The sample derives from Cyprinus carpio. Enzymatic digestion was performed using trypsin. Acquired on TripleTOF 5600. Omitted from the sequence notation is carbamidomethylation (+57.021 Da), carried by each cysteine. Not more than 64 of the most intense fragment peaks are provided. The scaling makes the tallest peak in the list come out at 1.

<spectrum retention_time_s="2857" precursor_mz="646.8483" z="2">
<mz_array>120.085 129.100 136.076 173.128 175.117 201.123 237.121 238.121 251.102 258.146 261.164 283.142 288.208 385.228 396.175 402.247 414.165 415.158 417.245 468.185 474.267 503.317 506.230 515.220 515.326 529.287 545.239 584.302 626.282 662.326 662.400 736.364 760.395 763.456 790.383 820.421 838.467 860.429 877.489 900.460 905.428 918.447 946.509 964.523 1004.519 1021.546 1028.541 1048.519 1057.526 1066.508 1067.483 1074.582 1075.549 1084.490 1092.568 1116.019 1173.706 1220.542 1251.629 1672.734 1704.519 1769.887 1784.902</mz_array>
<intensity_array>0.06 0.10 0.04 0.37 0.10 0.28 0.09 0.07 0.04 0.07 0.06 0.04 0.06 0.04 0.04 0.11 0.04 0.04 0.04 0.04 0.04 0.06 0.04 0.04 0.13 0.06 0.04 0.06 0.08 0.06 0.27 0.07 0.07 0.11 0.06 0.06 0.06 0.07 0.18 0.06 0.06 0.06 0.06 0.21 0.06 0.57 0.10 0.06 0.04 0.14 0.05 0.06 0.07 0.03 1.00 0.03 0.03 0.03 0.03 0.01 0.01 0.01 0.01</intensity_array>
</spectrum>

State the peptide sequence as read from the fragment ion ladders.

The precursor m/z of 646.8483 at charge 2+ translates to a neutral mass of 1291.682 Da.

y series, read from the C-terminus, starting from water plus a proton (19.018):
y1 175.117: +156.099 = R
y2 288.208: +113.091 = L/I
y3 402.247: +114.039 = N
y4 515.326: +113.079 = L/I
y5 662.400: +147.074 = F
y6 763.456: +101.056 = T
y7 877.489: +114.033 = N
y8 964.523: +87.034 = S
y9 1021.546: +57.023 = G
y10 1092.568: +71.022 = A
Subtracting the last y ion from MH+: 200.12 = possibly L/I + S, or T + V (order not shown)

Reading, N- to C-terminus: [200.12 Da]AGSNTFLNLR (unresolved stretches are given as masses). L stands for leucine or isoleucine, which have the same mass.

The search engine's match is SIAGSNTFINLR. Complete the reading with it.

Gap 200.12 -> SI (200.116)
The peptide's calculated mass is 1291.688 Da.

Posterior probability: 0.99
Labelled peaks: {"y1": 175.117, "y2": 288.208, "y3": 402.247, "y4": 515.326, "y5": 662.400, "y6": 763.456, "y7": 877.489, "y8": 964.523, "y9": 1021.546, "y10": 1092.568, "b2": 201.123, "y8-H2O": 946.509, "y9-NH3": 1004.519, "y10-H2O": 1074.582, "y10-NH3": 1075.549, "a2": 173.128}